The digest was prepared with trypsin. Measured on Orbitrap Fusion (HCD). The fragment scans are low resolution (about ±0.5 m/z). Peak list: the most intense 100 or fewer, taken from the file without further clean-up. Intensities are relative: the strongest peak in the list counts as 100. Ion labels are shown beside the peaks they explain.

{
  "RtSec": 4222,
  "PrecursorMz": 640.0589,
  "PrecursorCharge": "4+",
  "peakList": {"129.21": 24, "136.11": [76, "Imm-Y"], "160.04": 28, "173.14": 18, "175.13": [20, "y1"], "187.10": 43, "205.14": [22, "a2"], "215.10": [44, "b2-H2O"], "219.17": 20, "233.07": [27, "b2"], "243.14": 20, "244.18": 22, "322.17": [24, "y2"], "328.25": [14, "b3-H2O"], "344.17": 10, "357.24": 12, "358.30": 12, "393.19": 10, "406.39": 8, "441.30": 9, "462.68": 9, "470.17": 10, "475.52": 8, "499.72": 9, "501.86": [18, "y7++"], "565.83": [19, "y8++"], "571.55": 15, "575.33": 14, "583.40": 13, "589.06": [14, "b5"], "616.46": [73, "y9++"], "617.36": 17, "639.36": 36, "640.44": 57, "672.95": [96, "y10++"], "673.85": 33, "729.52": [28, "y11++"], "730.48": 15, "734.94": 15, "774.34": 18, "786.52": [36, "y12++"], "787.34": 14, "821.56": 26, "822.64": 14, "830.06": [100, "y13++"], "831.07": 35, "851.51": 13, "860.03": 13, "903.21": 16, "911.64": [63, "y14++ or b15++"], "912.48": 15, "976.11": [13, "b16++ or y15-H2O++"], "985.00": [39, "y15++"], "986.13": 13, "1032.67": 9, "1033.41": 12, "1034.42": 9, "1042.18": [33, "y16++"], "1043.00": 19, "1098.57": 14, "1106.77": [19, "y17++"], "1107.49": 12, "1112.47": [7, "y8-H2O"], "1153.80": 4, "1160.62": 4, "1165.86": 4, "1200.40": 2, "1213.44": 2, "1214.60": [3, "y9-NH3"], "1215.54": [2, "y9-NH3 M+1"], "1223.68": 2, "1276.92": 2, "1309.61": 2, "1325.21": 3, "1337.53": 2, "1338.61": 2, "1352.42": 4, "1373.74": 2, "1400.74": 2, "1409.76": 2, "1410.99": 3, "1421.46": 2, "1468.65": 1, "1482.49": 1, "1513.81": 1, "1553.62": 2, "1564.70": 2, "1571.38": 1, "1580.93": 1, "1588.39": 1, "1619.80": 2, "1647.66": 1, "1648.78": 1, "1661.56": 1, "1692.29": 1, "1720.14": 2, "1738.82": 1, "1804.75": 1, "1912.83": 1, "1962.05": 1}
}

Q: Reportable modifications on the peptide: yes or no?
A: No modification to report.

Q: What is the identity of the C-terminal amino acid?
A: The residue is arginine (R).

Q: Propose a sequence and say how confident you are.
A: MTLENFYSNLITQHEEREFR, 0.99